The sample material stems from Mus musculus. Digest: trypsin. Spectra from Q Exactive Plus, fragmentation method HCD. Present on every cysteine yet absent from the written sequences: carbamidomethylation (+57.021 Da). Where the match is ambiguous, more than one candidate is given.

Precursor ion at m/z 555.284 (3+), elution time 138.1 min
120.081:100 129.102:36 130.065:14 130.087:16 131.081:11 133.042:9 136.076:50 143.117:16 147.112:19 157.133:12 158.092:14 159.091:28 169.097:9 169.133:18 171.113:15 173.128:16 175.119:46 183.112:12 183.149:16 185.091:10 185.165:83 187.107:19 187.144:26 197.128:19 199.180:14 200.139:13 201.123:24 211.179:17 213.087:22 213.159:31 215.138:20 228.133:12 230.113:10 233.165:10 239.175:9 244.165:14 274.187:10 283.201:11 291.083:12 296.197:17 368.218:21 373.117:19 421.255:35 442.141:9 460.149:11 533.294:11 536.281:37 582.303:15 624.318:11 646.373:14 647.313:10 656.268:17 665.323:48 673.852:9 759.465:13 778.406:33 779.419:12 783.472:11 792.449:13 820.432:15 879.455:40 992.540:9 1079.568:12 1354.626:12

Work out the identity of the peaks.
175.119 is y1, 274.187 is y2, 421.255 is y3, 536.281 is y4, 665.323 is y5, 778.406 is y6, 879.455 is y7, 992.540 is y8, 1079.568 is y9, 1354.626 is y11, 213.159 is b2, 158.092 is y1-NH3, 647.313 is y5-H2O, 185.165 is a2, 173.128 is SL-CO internal, 183.112 is SL-H2O internal, 185.091 is PD-CO internal, 187.144 is LT-CO internal, 197.128 is LT-H2O internal, 201.123 is SL internal, 213.087 is PD internal, 215.138 is LT internal, 373.117 is PDC internal, 460.149 is PDCS internal, 120.081 is F immonium, 133.042 is C(cam) immonium

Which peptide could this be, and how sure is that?
VIPDCSLTLEDFVR
P(correct): 99%

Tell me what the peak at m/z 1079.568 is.
That peak, m/z 1079.568, is y9: the last 9 residues (SLTLEDFVR), charge 1+.

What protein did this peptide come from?
PHD finger protein 24 (Phf24, Q80TL4), residues 212 to 225.